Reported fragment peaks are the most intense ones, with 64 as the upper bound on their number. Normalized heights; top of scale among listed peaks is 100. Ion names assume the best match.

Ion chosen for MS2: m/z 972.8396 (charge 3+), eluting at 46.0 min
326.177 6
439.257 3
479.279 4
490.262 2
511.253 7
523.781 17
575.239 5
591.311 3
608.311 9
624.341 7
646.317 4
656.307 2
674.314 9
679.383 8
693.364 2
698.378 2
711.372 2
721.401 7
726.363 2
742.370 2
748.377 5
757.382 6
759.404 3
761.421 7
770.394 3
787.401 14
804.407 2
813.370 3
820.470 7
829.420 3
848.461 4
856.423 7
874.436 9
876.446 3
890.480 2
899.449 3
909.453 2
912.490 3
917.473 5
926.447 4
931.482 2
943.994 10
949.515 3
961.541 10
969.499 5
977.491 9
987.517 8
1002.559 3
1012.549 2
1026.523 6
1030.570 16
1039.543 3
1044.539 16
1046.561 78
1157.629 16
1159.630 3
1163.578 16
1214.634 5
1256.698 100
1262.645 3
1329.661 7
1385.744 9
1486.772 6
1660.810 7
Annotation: 608.311 y6, 721.401 y7 +I, 820.470 y8 +V, 949.515 y9 +E, 1046.561 y10 +P, 523.781 y10++, 1159.630 y11 +I, 1256.698 y12 +P, 1385.744 y13 +E, 693.364 y13++, 1486.772 y14 +T, 575.239 b5, 674.314 b6 +V, 787.401 b7 +I, 874.436 b8 +S, 987.517 b9 +L, 1044.539 b10 +G, 1157.629 b11 +I, 1214.634 b12 +G, 1329.661 b13 +D, 1660.810 b16 +TTE, 931.482 y9-H2O, 1262.645 y25-NH3++, 656.307 b6-H2O, 856.423 b8-H2O, 969.499 b9-H2O, 1026.523 b10-H2O, 646.317 a6, 759.404 a7, 439.257 int. IPEV, 511.253 int. PDAQV, 624.341 int. PDAQVI
Proposed sequence: YPDAQVISLGIGDTTEPIPEVITSAMAK
ID confidence: near certain, 99%
Mods: none
Formula: C129H210N30O44S
Mass error: +4.5 ppm
Explained intensity: 71%
Organism: Arabidopsis thaliana
Neutral mass: 2915.497 Da
Order not fixed by the main ion series: Y1-Q5, T23-K28

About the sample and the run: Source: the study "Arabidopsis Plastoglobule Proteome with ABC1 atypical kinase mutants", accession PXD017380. The analysed material came from Arabidopsis thaliana. Sample conditions: strain: Col-0; time: 2.5 weeks growth; medium: soil, 16 hour photoperiod. Protein cleavage by trypsin. Instrument used: Q Exactive.